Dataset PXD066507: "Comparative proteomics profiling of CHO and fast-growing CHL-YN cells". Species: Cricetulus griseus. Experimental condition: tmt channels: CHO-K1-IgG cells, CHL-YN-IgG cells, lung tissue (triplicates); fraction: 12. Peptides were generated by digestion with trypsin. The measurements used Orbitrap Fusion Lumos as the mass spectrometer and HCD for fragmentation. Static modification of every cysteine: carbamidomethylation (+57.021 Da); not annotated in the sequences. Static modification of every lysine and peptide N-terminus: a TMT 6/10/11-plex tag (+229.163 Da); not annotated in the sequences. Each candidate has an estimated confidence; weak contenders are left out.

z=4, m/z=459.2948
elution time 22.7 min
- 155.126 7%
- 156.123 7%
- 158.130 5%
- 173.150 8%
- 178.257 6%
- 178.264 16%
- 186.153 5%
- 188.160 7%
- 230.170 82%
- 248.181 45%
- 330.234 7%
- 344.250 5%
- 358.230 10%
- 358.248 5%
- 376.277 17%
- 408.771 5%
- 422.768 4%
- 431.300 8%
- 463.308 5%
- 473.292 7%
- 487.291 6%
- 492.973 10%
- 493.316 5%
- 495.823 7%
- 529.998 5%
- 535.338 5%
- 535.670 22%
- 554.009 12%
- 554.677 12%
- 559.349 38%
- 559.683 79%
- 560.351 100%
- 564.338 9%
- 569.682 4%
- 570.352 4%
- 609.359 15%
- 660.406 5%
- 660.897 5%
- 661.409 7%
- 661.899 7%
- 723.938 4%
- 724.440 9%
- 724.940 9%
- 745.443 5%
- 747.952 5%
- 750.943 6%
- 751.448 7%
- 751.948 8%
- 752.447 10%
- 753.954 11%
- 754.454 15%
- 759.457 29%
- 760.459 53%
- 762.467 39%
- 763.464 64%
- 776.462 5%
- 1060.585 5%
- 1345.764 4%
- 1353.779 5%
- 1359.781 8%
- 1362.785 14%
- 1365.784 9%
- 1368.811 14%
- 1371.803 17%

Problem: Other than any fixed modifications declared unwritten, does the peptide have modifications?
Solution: No modification to report.

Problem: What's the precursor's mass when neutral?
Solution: 1833.150 Da, found by subtracting 1.00728 from the m/z and multiplying the difference by 4.

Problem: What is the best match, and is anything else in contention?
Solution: QKEEQKK
Conf.: confident, 98%

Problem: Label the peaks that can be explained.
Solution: 230.170: whole tag, 330.234: a1, 358.230: b1, 358.248: b2²⁺, 376.277: y1, 422.768: b3²⁺, 431.300: y3²⁺, 487.291: b4²⁺, 495.823: y4²⁺

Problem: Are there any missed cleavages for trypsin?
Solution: It contains 2, located after K2 and K6.

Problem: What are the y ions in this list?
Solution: y1, y3 and y4.

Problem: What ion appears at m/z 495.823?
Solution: The peak at m/z 495.823 is the ion y4²⁺, which here means the last 4 residues (EQKK), charge 2+.